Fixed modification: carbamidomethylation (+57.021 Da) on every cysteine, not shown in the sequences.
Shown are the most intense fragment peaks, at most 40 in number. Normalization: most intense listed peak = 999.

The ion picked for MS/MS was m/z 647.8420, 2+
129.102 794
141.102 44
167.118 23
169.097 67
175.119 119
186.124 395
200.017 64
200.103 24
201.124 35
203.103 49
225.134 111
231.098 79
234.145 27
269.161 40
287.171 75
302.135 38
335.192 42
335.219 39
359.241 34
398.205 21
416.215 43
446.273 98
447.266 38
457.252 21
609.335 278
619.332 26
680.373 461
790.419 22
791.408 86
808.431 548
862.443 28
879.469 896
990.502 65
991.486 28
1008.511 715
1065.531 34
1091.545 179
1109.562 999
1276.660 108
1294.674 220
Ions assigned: y1 175.119, y3 359.241, y4 446.273, y5 609.335, y6 680.373, y7 808.431, y8 879.469, y9 1008.511, y10 1109.562, y11++ 619.332, b2 186.124, b3 287.171, b4 416.215, y7-H2O 790.419, y7-NH3 791.408, y8-NH3 862.443, y9-H2O 990.502, y9-NH3 991.486, y10-H2O 1091.545, b2-NH3 169.097, b3-H2O 269.161, b4-H2O 398.205, prec 1294.674, int. AQ 200.103, int. SL 201.124, int. TE-CO 203.103, int. TE 231.098, int. TEA 302.135
Proposed peptides:
  GKTEAQAYSLAR | 0.99
Theoretical neutral mass: 1293.6677 Da; Explained intensity: 81%; Cleavages seen: 10 of 11; Residues the ladder does not order: L10-A11

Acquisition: Sample details: organism: Treponema phagedenis; material: cell pellet. The protease used was trypsin. The instrument in this experiment was Q Exactive.